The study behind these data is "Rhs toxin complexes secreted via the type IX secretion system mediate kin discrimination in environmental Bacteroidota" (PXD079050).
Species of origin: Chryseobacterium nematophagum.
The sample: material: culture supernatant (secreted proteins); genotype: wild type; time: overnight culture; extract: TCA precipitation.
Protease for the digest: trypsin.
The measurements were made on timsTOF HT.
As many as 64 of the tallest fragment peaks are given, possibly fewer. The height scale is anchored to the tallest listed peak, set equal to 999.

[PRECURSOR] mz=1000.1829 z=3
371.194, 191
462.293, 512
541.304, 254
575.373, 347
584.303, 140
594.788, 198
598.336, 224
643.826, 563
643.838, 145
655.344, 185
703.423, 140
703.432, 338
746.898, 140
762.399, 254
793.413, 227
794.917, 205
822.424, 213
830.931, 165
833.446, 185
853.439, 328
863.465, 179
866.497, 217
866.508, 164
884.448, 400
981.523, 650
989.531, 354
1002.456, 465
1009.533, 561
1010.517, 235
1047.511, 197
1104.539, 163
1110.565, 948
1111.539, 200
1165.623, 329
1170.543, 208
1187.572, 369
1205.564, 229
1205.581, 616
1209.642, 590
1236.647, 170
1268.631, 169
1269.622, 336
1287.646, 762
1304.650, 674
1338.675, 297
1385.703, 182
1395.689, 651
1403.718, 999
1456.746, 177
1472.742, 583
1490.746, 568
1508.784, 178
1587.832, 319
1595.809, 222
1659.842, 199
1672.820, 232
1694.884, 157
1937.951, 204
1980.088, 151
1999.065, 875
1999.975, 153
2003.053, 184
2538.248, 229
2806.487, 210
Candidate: AIADGLNTGAYGTVVSLGEVEDYQLTITK [firm, 99%]
Modifications: none
Error: +2.9 ppm
Intensity explained: 51%
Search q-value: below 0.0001
Interpreted peaks:
371.194  b(4)+
462.293  y(4)+
541.304  b(6)+
575.373  y(5)+
655.344  b(7)+
703.432  y(6)+
866.497  y(7)+
884.448  b(10)+
981.523  y(8)+
1047.511  b(11)+
1104.539  b(12)+
1110.565  y(9)+
1187.572  b(13)-H2O+
1205.581  b(13)+
1209.642  y(10)+
1304.650  b(14)+
1338.675  y(11)+
1385.703  b(15)-H2O+
1395.689  y(12)+
1403.718  b(15)+
1472.742  b(16)-H2O+
1490.746  b(16)+
1508.784  y(13)+
1595.809  y(14)+
1694.884  y(15)+
1999.975  b(21)-H2O+
Likely interfering peptide: LLVSEGYAGVGVYNLSTGAK, 2+, precursor 999.53. Ions: b(7)+ 762.399, b(8)+ 833.446, y(8)+ 853.439, b(10)+ 989.531, y(10)+ 1009.533, y(12)+ 1165.623, y(15)+ 1456.746, y(17)+ 1672.820